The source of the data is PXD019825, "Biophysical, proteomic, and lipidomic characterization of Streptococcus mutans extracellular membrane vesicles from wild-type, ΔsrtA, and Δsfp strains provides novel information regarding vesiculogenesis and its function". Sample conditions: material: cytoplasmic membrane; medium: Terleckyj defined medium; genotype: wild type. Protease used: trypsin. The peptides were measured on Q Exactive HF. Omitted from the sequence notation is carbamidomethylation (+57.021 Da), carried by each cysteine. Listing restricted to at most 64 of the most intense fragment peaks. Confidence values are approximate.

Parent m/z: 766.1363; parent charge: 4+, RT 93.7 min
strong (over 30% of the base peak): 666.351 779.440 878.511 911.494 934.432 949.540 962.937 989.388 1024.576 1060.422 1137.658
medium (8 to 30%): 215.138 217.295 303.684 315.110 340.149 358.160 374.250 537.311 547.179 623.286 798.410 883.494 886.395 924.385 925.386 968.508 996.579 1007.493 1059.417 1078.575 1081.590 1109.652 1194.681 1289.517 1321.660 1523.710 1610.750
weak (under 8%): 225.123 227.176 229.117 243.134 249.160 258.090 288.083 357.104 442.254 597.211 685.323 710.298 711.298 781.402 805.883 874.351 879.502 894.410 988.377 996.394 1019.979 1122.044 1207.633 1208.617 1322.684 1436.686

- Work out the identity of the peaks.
  m/z 374.250: y3 +AKR
m/z 537.311: y4 +Y
m/z 666.351: y5 +E
m/z 779.440: y6 +L
m/z 878.511: y7 +V
m/z 949.540: y8 +A
m/z 1078.575: y9 +E
m/z 1207.633: y10 +E
m/z 1321.660: y11 +N
m/z 1436.686: y12 +D
m/z 1523.710: y13 +S
m/z 1610.750: y14 +S
m/z 805.883: y14++
m/z 934.432: y16++ +PC
m/z 623.286: y16+++
m/z 962.937: y17++ +G
m/z 685.323: b6
m/z 798.410: b7 +L
m/z 911.494: b8 +L
m/z 1024.576: b9 +I
m/z 1137.658: b10 +I
m/z 1194.681: b11 +G
m/z 883.494: a8
m/z 996.579: a9
m/z 215.138: internal LE-CO
m/z 225.123: internal LE-H2O
m/z 227.176: internal LL
m/z 243.134: internal LE
m/z 258.090: internal PC
m/z 315.110: internal GPC
m/z 547.179: internal PCSSD

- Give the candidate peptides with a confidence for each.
  1. GEDNRLLLIIGPCSSDNEEAVLEYAKR (99%)

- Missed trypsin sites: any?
  2 missed: after R5 and K26.

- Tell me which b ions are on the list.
  b6, b7, b8, b9, b10 and b11.